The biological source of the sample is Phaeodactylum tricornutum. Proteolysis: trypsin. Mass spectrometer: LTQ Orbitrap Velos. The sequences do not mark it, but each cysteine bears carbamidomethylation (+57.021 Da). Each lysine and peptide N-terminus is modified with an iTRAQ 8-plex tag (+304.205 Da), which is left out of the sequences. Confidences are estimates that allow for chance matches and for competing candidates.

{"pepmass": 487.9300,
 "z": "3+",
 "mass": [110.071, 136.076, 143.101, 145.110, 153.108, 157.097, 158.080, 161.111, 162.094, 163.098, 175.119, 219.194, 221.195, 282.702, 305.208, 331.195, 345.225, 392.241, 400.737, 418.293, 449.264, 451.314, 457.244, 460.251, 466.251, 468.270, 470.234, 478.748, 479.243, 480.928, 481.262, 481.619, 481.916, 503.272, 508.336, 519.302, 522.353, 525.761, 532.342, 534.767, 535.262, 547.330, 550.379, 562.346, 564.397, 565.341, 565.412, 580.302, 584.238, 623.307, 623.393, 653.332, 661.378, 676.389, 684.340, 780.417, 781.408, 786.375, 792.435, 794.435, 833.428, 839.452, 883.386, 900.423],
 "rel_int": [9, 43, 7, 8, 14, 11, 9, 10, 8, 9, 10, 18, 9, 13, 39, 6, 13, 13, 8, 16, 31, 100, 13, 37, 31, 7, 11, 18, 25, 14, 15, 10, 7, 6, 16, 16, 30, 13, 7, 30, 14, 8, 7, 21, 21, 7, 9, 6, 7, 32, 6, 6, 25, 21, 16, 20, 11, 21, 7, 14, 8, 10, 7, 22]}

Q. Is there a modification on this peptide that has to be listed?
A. No modifications to list.

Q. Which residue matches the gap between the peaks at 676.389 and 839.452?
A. Delta = 163.063; match: tyrosine (Y) (residue mass 163.063).

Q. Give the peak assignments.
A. 175.119 y1; 345.225 y3; 460.251 y4; 623.307 y5; 786.375 y6; 900.423 y7; 392.241 b1; 449.264 b2; 562.346 b3; 676.389 b4; 839.452 b5; 883.386 y7-NH3; 481.916 precursor-H2O^3; 136.076 immonium Y

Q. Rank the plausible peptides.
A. SGINYYDAVR
Certainty: probable